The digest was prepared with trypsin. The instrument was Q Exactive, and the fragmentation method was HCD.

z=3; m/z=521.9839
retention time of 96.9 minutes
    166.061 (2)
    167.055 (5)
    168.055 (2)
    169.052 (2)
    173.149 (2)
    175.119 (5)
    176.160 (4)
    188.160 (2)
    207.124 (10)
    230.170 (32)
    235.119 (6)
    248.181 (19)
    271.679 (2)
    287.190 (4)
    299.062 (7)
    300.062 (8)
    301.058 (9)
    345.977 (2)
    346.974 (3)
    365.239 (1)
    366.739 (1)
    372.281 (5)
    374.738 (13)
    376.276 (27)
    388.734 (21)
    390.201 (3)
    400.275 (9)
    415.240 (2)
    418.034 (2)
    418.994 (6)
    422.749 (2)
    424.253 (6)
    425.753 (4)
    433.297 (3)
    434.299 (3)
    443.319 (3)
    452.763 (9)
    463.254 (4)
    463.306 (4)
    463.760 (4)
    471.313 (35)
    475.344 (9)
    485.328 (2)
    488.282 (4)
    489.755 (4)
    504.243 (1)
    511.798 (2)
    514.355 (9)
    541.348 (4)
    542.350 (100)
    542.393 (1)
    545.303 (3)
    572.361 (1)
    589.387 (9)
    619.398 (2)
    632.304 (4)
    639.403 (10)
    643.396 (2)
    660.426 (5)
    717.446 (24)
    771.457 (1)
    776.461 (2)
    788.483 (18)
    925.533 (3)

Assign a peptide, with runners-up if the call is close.
[TMT6plex]-GIAAPHAGANVK[TMT6plex] (99%)

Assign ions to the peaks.
376.276 = y1, 475.344 = y2, 589.387 = y3, 660.426 = y4, 717.446 = y5, 788.483 = y6, 925.533 = y7, 511.798 = y8++, 287.190 = b1, 400.275 = b2, 471.313 = b3, 542.350 = b4, 639.403 = b5, 776.461 = b6, 388.734 = b6++, 424.253 = b7++, 452.763 = b8++, 488.282 = b9++, 545.303 = b10++, 572.361 = y3-NH3, 643.396 = y4-NH3, 771.457 = y6-NH3, 372.281 = a2, 443.319 = a3, 514.355 = a4, 207.124 = internal PH-CO, 235.119 = internal PH, 230.170 = cleaved tag

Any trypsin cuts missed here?
There are none.

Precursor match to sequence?
0.0 ppm, based on a calculated m/z of 521.9839.